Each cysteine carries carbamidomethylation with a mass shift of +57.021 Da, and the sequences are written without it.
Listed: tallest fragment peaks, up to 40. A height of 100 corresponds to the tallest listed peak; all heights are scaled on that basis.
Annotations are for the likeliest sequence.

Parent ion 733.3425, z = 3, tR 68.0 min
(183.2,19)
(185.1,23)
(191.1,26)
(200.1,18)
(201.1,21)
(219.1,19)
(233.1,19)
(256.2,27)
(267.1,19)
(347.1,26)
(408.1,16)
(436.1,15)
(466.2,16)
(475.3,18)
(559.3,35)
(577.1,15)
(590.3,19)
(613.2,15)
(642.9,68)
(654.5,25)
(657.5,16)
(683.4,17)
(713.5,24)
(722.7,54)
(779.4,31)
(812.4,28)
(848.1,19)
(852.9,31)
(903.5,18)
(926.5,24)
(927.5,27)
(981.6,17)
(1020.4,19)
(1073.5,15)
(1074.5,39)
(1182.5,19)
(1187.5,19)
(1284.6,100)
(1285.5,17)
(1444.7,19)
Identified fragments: 185.1 is y1+ | 436.1 is y3+ | 683.4 is y5+ | 812.4 is y6+ | 927.5 is y7+ | 1074.5 is y8+ | 1187.5 is y9+ | 1284.6 is y10+ | 642.9 is y10++ | 1444.7 is y11+ | 722.7 is y11++ | 779.4 is y12++ | 852.9 is y13++ | 926.5 is y14++ | 219.1 is b2+ | 347.1 is b3+ | 981.6 is y15-H2O++ | 201.1 is b2-H2O+ | 191.1 is a2+ | 1285.5 is y10+ M+1
Best match: FAQFFLCPLFDESCK[+8.0142]DR[+10.0083] (confident, 99%)
Formula: C87[13C]12H142N18[15N]6O28S2 | Calculated monoisotopic mass: 2197.0092 Da | Mass error: -1.6 ppm | Explained intensity: 61% | Source protein: Insulin-degrading enzyme (IDE, P14735) | Position in protein: 165-181 | Protein's organism: Homo sapiens | Order not shown by the fragments: F1-A2, S13-C14, K15-D16

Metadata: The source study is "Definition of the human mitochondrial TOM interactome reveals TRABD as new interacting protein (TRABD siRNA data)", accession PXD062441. Derived from Homo sapiens. Proteins were cut into peptides with trypsin. MS2 spectra: HCD, acquired on Orbitrap Ascend. MS2 resolution: low (0.5 m/z tolerance).